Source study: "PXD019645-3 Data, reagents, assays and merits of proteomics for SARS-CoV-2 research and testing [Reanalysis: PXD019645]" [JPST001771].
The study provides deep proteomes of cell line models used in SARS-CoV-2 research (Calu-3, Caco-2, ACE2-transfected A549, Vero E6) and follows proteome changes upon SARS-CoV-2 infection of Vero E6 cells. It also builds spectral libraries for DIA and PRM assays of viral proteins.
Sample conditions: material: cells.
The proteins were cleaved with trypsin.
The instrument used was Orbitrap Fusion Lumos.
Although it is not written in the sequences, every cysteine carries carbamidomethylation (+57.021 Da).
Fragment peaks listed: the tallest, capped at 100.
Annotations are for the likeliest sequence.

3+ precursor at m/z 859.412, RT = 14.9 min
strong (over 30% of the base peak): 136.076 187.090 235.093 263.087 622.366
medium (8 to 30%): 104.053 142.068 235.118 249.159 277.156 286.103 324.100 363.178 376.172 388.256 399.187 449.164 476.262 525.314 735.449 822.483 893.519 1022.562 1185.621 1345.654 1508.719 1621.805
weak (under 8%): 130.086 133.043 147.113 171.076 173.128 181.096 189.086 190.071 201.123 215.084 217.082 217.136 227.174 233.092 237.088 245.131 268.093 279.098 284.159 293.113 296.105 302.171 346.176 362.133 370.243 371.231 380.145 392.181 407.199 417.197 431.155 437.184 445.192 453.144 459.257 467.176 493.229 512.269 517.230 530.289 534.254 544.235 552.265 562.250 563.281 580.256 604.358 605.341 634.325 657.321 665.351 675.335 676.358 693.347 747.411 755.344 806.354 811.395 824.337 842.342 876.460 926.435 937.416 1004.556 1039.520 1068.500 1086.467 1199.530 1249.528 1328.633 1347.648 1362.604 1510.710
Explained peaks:
- 147.113: y1+ +K
- 388.256: y3+ +QI
- 525.314: y4+ +H
- 622.366: y5+ +P
- 735.449: y6+ +L
- 822.483: y7+ +S
- 893.519: y8+ +A
- 1022.562: y9+ +E
- 1185.621: y10+ +Y
- 1345.654: y11+ +C
- 1508.719: y12+ +Y
- 1621.805: y13+ +L
- 263.087: b2+ +MM
- 376.172: b3+ +L
- 842.342: b7+
- 1068.500: b9+ +IL
- 130.086: y1-NH3+
- 370.243: y3-H2O+
- 371.231: y3-NH3+
- 605.341: y5-NH3+
- 1004.556: y9-H2O+
- 1328.633: y11-NH3+
- 824.337: b7-H2O+
- 937.416: b8-H2O+
- 235.093: a2+
- 171.076: internal-TS-H2O
- 173.128: internal-SI-CO
- 189.086: internal-TS
- 201.123: internal-SI
- 217.082: internal-DT
- 217.136: internal-ML-CO
- 227.174: internal-IL
- 235.118: internal-PH
- 245.131: internal-ML
- 249.159: internal-LY-CO
- 277.156: internal-LY
- 279.098: internal-YD
- 284.159: internal-TSI-H2O
- 293.113: internal-YE
- 296.105: internal-YC-CO
- 302.171: internal-TSI
- 324.100: internal-YC
- 362.133: internal-YDT-H2O
- 363.178: internal-PHQ
- 380.145: internal-YDT
- 392.181: internal-LYD
- 417.197: internal-DTSI
- 437.184: internal-LYC
- 453.144: internal-CYE
- 467.176: internal-YDTS
- 476.262: internal-LPHQ
- 493.229: internal-LYDT
- 104.053: imm(M)
- 133.043: imm(C(cam))
- 136.076: imm(Y)
Peptide call: MMLYDTSILYCYEASLPHQIK
Probability correct: 0.99
Modifications: only the fixed ones
Chemical formula: C116H178N26O34S3
Bonds covered: 15 of 20
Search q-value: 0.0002
Measured neutral mass: 2575.214 Da